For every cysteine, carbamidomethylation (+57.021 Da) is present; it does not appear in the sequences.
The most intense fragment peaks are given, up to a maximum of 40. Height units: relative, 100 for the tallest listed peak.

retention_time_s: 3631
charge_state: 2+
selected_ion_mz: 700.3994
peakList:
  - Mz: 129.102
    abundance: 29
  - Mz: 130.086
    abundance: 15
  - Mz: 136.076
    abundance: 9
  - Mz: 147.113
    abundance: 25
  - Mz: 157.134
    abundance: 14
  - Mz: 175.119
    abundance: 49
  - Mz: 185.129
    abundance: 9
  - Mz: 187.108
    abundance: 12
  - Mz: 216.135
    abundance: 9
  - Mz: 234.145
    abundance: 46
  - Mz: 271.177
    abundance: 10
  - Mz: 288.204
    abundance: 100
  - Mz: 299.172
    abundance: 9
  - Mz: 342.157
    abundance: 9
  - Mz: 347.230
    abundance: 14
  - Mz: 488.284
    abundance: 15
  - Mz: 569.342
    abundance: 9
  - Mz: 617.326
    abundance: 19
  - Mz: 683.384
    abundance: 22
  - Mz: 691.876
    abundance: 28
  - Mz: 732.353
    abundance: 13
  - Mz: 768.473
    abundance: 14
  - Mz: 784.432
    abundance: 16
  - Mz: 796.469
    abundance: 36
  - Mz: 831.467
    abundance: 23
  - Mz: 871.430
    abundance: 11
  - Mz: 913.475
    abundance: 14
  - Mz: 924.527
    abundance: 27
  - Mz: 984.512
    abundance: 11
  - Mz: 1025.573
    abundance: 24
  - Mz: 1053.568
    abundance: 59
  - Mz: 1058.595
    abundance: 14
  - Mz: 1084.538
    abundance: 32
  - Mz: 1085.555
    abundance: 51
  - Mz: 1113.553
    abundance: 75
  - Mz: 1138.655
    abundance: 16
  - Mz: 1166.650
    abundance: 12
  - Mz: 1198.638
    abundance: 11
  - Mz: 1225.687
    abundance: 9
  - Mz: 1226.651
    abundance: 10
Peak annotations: 147.113 -> y1, 234.145 -> y2, 347.230 -> y3, 185.129 -> b2, 569.342 -> b5, 683.384 -> b7, 796.469 -> b8, 924.527 -> b9, 1053.568 -> b10, 1166.650 -> b11, 129.102 -> y1-H2O, 130.086 -> y1-NH3, 216.135 -> y2-H2O, 1085.555 -> y10-NH3, 1198.638 -> y11-NH3, 157.134 -> a2, 768.473 -> a8, 1025.573 -> a10, 1138.655 -> a11, 299.172 -> int. GIQ
Best candidate: AIIRDGGIQELSK (confidence 99%)
Mods: none
Elemental formula: C60H106N18O20
Calculated monoisotopic mass: 1398.7831 Da
Mass error: +0.8 ppm
Backbone bonds with an ion: 8 of 12
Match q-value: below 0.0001
Protein: L-lactate dehydrogenase (ldh, Q8RED8)
Residues: 60-72
Taxon: Fusobacterium nucleatum
Order not shown by the fragments: A1-I2, I3-D5
Likely co-fragmented peptide: VSLGGVRDEAEIR (2+), giving 175.119 -> y1, 187.108 -> b2, 288.204 -> y2, 488.284 -> y4, 617.326 -> y5, 732.353 -> y6, 784.432 -> b8, 913.475 -> b9, 984.512 -> b10, 1113.553 -> b11

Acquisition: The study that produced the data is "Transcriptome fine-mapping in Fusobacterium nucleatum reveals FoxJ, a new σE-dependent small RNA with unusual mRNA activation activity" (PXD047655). organism=Fusobacterium nucleatum subsp. nucleatum ATCC 23726. The sample: strain: ATCC 23726; material: cells; genome: NZ_CP028109.1. Digestion protease: trypsin. The fragmentation method was HCD, and the measurements were made on Orbitrap Fusion.